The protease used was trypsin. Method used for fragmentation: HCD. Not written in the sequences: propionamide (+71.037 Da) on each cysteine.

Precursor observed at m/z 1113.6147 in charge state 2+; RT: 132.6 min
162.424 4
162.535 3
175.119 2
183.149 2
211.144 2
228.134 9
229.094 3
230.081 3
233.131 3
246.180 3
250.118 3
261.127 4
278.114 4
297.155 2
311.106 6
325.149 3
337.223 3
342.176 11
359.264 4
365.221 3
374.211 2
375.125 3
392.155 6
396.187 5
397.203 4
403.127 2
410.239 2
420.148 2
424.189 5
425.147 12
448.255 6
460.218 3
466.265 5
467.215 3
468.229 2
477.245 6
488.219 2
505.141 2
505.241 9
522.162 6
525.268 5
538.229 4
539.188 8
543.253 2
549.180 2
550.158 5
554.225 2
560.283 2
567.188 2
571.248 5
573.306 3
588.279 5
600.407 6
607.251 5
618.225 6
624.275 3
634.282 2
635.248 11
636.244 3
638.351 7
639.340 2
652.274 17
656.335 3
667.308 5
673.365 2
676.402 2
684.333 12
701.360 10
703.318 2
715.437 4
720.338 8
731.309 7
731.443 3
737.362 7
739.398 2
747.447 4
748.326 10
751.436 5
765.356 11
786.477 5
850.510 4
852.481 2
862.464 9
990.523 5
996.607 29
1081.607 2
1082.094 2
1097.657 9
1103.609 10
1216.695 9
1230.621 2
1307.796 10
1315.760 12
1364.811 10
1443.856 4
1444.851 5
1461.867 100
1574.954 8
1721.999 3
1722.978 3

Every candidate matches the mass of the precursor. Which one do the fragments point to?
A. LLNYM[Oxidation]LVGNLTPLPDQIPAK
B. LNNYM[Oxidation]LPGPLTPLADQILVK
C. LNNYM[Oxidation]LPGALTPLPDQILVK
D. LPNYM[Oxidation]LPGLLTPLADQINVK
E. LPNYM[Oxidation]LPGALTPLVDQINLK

Chosen: B (LNNYM[Oxidation]LPGPLTPLADQILVK). Ion matches (b and y): 1 for A, 19 for B, 15 for C, 2 for D and 1 for E.

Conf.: almost certain
Ion assignments: 246.18 y2; 359.26 y3; 600.41 y5; 715.44 y6; 786.48 y7; 996.61 y9; 1097.66 y10; 1307.80 y12; 1364.81 y13; 1461.87 y14; 731.44 y14^2; 1574.95 y15; 1722.00 y16; 228.13 b2; 342.18 b3; 505.24 b4; 652.27 b5; 765.36 b6; 1230.62 b11; 1443.86 y14-H2O; 1444.85 y14-NH3; 852.48 y16-H2O^2; 325.15 b3-NH3; 488.22 b4-NH3; 588.28 b5-CH4SO; 635.25 b5-NH3; 701.36 b6-CH4SO; 748.33 b6-NH3; 477.25 a4; 737.36 a6; 1081.61 parent-CH4SO^2; 183.15 int. LP-CO; 211.14 int. LP; 229.09 int. NN; 233.13 int. M[Oxidation]L-CO; 250.12 int. NY-CO; 261.13 int. M[Oxidation]L; 278.11 int. NY; 311.11 int. YM[Oxidation]; 365.22 int. LPGP; 392.16 int. NNY; 424.19 int. YM[Oxidation]L; 425.15 int. NYM[Oxidation]; 466.27 int. PGPLT; 525.27 int. PLADQ; 538.23 int. NYM[Oxidation]L; 539.19 int. NNYM[Oxidation]; 638.35 int. PLADQI